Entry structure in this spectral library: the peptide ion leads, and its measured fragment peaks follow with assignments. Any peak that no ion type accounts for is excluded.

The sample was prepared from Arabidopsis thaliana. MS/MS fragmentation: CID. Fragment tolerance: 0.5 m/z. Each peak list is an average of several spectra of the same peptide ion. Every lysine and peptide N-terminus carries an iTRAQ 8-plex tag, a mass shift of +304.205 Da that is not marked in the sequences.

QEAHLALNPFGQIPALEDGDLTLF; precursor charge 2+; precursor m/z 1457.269
562.4 = 5 b2+; 633.4 = 4 b3+; 770.6 = 10 b4+; 771.5 = 3 b4+ M+1
883.5 = 18 b5+; 884.6 = 3 b5+ M+1; 954.6 = 14 b6+; 955.7 = 6 b6+ M+1
1022.6 = 3 y9+; 1067.6 = 31 b7+; 1068.6 = 15 b7+ M+1; 1125.4 = 56 b18++
1164.8 = 3 b8-NH3+; 1181.7 = 47 b8+; 1182.7 = 26 b8+ M+1; 1190.8 = 41 y11+
1191.7 = 17 y11+ M+1; 1211.1 = 18 b20++; 1267.9 = 13 b21++; 1303.7 = 4 y12+
1375.0 = 24 b23++; 1426.0 = 11 b10+; 1610.8 = 23 b12+; 1611.8 = 16 b12+ M+1
1705.9 = 4 b13-H2O+; 1706.9 = 6 b13-NH3+; 1708.1 = 3 b13-NH3+ M+1; 1724.1 = 100 b13+
1725.1 = 64 b13+ M+1; 1732.9 = 18 y16+; 1734.0 = 17 y16+ M+1; 1847.0 = 8 y17+
1848.0 = 7 y17+ M+1
Est. probability: 99%

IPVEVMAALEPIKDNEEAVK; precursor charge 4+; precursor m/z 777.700
418.3 = 11 b1+; 451.4 = 24 y1+; 452.4 = 5 y1+ M+1; 550.5 = 8 y2+
558.5 = 38 b8++; 584.5 = 16 y10+++; 614.8 = 33 b3+ or b9++; 621.5 = 5 y3+
750.5 = 15 y4+; 876.3 = 100 y10++; 940.4 = 26 y11++; 997.1 = 11 y12++
1032.6 = 9 y13++; 1068.2 = 5 y14++; 1115.8 = 5 b8+; 1357.9 = 7 b10+
Est. probability: 99%

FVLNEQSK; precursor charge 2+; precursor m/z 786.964
1022.6 = 69 y6+; 1035.7 = 22 b6+; 1121.6 = 100 y7+
Est. probability: 99%